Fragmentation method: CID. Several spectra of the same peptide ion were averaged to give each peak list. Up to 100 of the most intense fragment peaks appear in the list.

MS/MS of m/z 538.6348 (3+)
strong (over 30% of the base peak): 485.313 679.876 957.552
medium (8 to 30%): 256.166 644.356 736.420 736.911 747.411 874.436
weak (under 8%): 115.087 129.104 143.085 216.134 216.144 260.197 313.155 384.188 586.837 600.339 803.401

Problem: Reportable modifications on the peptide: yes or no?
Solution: No, none to report.

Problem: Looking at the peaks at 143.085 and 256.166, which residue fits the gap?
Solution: The difference is 113.081, which corresponds to leucine or isoleucine (L/I), residue mass 113.084.

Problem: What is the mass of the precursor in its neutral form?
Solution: The calculation (m/z − 1.00728) × 3 returns 1612.883 Da.

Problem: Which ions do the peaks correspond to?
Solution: 115.087 (a2+) | 129.104 (y1-H2O+) | 143.085 (b2+) | 216.134 (internal SK) | 256.166 (b3+) | 260.197 (y2+) | 485.313 (y4+) | 586.837 (y10++) | 600.339 (y5+) | 644.356 (y11++) | 679.876 (y12++) | 736.420 (y13++) | 736.911 (y13++ iso1) | 747.411 (y6+) | 957.552 (y8+)

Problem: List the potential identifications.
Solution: AAIADSKPLFDPQLK
ID confidence: almost certain

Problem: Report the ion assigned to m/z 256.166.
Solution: m/z 256.166 is identified as b3+, representing the first 3 residues (AAI), charge 1+.